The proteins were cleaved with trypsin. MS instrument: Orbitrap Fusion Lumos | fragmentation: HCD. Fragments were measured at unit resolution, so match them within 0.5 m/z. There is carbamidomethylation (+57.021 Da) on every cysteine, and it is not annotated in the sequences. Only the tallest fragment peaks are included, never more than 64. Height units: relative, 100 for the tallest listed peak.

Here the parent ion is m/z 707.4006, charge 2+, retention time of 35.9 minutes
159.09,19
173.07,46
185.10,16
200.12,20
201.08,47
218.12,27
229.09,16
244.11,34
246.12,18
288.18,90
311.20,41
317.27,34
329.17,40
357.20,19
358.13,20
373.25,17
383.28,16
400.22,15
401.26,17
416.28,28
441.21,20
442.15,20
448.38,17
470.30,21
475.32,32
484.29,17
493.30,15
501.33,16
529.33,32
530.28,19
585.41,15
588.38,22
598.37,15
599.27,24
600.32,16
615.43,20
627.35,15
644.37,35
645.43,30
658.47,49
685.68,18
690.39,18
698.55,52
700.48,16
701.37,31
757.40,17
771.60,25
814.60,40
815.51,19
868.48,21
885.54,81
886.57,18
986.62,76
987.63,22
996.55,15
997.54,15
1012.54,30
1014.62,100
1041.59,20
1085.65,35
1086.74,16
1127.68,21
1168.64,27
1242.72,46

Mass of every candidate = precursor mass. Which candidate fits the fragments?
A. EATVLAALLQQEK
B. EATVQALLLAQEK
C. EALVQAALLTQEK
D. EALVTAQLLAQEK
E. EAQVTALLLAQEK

E, peptide EAQVTALLLAQEK.

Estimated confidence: 0.99
Identified fragments:
173.07,a_2
201.08,b_2
311.20,b_3-H2O
329.17,b_3
400.22,a_4
475.32,y_4
501.33,a_5
529.33,b_5
588.38,y_5
698.55,parent-H2O^2+
701.37,y_6
814.60,y_7
815.51,y_7 isotope
885.54,y_8
886.57,y_8 isotope
986.62,y_9
987.63,y_9 isotope
1085.65,y_10
1086.74,y_10 isotope